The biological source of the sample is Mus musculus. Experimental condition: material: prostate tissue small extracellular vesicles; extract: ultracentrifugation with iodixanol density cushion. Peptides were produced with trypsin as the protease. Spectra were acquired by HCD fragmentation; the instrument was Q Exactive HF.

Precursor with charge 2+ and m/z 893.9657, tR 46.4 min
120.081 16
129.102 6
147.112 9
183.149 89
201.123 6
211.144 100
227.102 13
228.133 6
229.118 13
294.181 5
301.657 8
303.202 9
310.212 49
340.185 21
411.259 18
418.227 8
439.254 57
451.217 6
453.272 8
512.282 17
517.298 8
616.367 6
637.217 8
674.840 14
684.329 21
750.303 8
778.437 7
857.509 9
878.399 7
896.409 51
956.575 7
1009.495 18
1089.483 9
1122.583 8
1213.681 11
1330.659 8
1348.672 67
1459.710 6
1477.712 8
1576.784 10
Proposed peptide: PIVEPEILPDGDHDLK
Confidence in the match: almost certain
Also possible: nothing close
Calculated monoisotopic mass: 1785.9149 Da
Mass error: +1.1 ppm
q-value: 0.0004
Precursor neutral mass: 1785.917 Da
Peak assignments:
ion	m/z
y1+	147.112
y4+	512.282
y6+	684.329
y8+	896.409
y9+	1009.495
y10+	1122.583
y12+	1348.672
y12++	674.840
y13+	1477.712
y14+	1576.784
b2+	211.144
b3+	310.212
b4+	439.254
b7+	778.437
y1-H2O+	129.102
y8-H2O+	878.399
y12-H2O+	1330.659
y13-H2O+	1459.710
a2+	183.149
a4+	411.259
int. VE-CO	201.123
int. EP	227.102
int. VE	229.118
int. PEI	340.185
int. PEIL	453.272
int. PDGDHD	637.217